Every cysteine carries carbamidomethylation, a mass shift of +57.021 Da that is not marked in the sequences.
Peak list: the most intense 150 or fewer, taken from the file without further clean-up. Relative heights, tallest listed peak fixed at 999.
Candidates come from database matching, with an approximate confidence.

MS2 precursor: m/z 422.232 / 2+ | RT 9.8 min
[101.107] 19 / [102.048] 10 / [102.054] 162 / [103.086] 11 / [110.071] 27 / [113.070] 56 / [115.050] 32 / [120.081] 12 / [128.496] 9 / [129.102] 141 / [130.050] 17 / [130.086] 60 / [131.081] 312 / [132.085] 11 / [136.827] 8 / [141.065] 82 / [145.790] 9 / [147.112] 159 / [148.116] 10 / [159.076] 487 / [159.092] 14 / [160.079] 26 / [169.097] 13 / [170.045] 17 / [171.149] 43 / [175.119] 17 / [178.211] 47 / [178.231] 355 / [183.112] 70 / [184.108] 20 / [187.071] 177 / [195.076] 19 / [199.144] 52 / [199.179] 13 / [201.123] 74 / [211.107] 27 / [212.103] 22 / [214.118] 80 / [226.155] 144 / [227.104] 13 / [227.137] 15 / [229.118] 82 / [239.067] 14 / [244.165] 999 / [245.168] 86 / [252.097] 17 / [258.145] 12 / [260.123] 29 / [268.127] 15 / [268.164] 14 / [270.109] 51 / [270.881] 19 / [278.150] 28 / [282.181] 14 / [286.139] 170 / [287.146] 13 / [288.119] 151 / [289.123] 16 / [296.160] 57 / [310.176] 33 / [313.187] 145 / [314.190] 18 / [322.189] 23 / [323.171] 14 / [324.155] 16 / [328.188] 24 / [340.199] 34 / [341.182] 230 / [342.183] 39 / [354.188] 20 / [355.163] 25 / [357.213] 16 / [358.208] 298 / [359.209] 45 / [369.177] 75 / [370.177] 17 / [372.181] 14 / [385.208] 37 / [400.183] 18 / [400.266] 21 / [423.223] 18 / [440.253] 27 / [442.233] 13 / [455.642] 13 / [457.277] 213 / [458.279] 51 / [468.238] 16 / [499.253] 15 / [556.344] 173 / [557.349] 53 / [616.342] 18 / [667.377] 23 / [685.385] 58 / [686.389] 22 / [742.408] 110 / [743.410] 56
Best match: TGEVVNPK
Certainty: 99%
Theoretical neutral mass: 842.4498 Da
Stretches of unproven order: none
Peak identities:
101.107: immonium K
102.054: immonium E
129.102: y1-H2O
130.086: y1-NH3
131.081: a2
132.085: a2 M+1
141.065: b2-H2O
147.112: y1
148.116: y1 M+1
159.076: b2
160.079: b2 M+1
171.149: internal-VV-CO
184.108: internal-NP-CO
187.071: internal-GE
199.144: internal-VV
201.123: internal-EV-CO
211.107: internal-EV-H2O
212.103: internal-NP
214.118: internal-VN
226.155: y2-H2O
227.137: y2-NH3
229.118: internal-EV
244.165: y2
245.168: y2 M+1
260.123: a3
268.127: internal-GEV-H2O
270.109: b3-H2O
286.139: internal-GEV
288.119: b3
289.123: b3 M+1
310.176: internal-EVV-H2O
313.187: internal-VVN
314.190: internal-VVN M+1
328.188: internal-EVV
340.199: y3-H2O
341.182: y3-NH3
342.183: y3-NH3 M+1
358.208: y3
359.209: y3 M+1
369.177: b4-H2O
370.177: b4-H2O M+1
385.208: internal-GEVV
440.253: y4-NH3
457.277: y4
458.279: y4 M+1
556.344: y5
557.349: y5 M+1
667.377: y6-H2O
685.385: y6
686.389: y6 M+1
742.408: y7
743.410: y7 M+1

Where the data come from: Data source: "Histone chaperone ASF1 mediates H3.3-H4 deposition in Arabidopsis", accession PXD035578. Sample origin: Arabidopsis thaliana. Sample conditions: strain: Col-0; method: IP-MS, 140 min gradient, Orbitrap. The proteins underwent trypsin digestion. Fragmentation type: HCD.